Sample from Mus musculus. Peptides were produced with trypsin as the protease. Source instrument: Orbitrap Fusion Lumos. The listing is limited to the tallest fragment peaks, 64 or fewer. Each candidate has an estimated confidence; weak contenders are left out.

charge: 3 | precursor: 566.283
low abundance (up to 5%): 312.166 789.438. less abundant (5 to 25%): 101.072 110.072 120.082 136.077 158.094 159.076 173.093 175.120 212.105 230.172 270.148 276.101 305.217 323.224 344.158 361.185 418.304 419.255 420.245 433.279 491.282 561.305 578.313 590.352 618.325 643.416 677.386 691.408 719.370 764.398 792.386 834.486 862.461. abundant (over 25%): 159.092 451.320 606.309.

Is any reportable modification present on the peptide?
Yes. What should be reported: a TMTpro tag on the N-terminus.

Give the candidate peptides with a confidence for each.
[TMTpro]-DGEWWTGSIGER
Reliability: 99%

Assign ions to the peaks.
158.09: y_1-NH3; 159.08: internal-TG; 159.09: Imm-W; 175.12: y_1; 305.22: cleaved tag; 344.16: y_3-NH3; 361.19: y_3; 420.25: b_1; 561.31: y_5; 578.31: a_3; 606.31: b_3; 618.33: y_6; 719.37: y_7; 764.40: a_4; 792.39: b_4

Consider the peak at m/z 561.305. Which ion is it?
The annotation at m/z 561.305 is y_5, which stands for the last 5 residues (SIGER), charge 1+.